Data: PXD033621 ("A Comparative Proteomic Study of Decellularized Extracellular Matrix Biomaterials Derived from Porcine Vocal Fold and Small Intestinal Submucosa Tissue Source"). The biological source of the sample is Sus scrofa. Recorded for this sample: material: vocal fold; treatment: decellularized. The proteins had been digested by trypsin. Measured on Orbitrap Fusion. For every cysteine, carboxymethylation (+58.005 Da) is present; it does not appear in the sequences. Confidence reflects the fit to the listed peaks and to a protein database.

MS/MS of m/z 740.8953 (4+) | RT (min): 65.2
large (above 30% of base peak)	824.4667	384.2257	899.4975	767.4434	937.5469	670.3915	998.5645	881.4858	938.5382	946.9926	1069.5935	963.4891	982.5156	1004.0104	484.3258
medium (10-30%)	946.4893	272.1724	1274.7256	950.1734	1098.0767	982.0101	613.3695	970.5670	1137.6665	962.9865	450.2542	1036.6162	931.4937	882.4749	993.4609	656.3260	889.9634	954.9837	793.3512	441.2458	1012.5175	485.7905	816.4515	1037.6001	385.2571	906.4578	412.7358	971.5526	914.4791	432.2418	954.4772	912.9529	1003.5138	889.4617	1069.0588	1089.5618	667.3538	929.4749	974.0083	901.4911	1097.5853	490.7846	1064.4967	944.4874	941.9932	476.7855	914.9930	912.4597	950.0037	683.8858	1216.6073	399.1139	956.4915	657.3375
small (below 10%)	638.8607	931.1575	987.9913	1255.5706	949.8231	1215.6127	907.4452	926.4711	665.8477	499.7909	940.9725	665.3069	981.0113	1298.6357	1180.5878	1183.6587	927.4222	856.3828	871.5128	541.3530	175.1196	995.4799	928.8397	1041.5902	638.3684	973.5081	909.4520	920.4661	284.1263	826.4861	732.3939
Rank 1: LGTIRPSSSVANM[Oxidation]NEIHTVLGPGEVLPR
Match confidence: confident
Formula: C127H214N38O41S | Calculated monoisotopic mass: 2959.5549 Da | Intensity explained: 65% | Residues whose order the peaks leave open: G2-R5, P6-S9, N14-I16
Matched peaks: 175.1196 (y1), 272.1724 (y2), 284.1263 (internal-PGE), 384.2257 (y7^2+), 385.2571 (y3), 412.7358 (y8^2+), 441.2458 (b9-H2O^2+), 450.2542 (b9^2+), 484.3258 (y4), 490.7846 (b10-H2O^2+), 499.7909 (b10^2+), 541.3530 (b5), 613.3695 (y5), 657.3375 (b13-NH3^2+), 665.8477 (b13^2+), 670.3915 (y6), 767.4434 (y7), 824.4667 (y8), 881.4858 (b9-H2O), 882.4749 (b9-NH3), 889.4617 (y16^2+), 889.9634 (y16^2+ isotope), 899.4975 (b9), 912.4597 (b17^2+), 937.5469 (y9), 946.4893 (y17^2+), 946.9926 (y17^2+ isotope), 949.8231 (y27^3+), 954.4772 (b18-NH3^2+), 954.9837 (b18-NH3^2+ isotope), 962.9865 (b18^2+), 963.4891 (b18^2+ isotope), 970.5670 (a10), 973.5081 (y18-NH3^2+), 974.0083 (y18-NH3^2+ isotope), 982.0101 (y18^2+), 982.5156 (y18^2+ isotope), 998.5645 (b10), 1003.5138 (b19-H2O^2+), 1004.0104 (b19-NH3^2+), 1012.5175 (b19^2+), 1036.6162 (y10), 1069.0588 (b20^2+), 1069.5935 (b11), 1137.6665 (y11), 1183.6587 (b12), 1274.7256 (y12)